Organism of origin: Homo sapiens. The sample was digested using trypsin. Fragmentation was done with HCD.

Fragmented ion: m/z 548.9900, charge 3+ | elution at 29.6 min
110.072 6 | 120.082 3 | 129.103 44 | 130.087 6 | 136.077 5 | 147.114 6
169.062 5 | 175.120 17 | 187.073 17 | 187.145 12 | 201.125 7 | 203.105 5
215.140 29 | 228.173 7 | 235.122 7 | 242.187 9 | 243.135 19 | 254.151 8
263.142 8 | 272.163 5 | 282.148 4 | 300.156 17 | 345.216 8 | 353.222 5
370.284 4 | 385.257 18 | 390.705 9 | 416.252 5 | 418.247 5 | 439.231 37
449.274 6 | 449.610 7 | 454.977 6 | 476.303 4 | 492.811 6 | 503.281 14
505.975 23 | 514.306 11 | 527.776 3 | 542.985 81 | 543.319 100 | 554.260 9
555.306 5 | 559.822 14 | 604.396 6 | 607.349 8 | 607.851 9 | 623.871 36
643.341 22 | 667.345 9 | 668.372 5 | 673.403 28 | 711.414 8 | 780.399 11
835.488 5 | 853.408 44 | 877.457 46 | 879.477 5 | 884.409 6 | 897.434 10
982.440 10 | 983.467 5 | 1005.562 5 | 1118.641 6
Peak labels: {"y_1": 175.120, "y_3": 385.257, "y_4": 514.306, "y_5": 643.341, "y_6": 780.399, "y_6++": 390.705, "y_7": 877.457, "y_7++": 439.231, "y_8": 1005.562, "y_8++": 503.281, "y_9": 1118.641, "y_9++": 559.822, "y_10++": 623.871, "y_11++": 673.403, "y_11+++": 449.274, "y_13+++": 505.975, "b_2": 187.073, "b_3": 300.156, "b_2-H2O": 169.062, "b_3-H2O": 282.148, "b_9-H2O++": 492.811, "a_3": 272.163, "precursor-H2O+++": 542.985, "precursor-NH3+++": 543.319, "int VK": 228.173, "int PH": 235.122, "int KL": 242.187, "int KLK": 370.284, "int LKPH": 476.303, "H immonium": 110.072, "y_11+++ M+1": 449.610}
Possible identities:
1) EGIVKLKPHEEPLR, probability 99%
Modified residues: none; Elemental formula: C74H125N21O21; Calculated mass: 1643.9359 Da; Mass error: +7.5 ppm; Protein: Tyrosine-protein phosphatase non-receptor type 9 (PTPN9, P43378); Residues: 75-88; Observed mass: 1643.948 Da; Order not shown by the fragments: P12-L13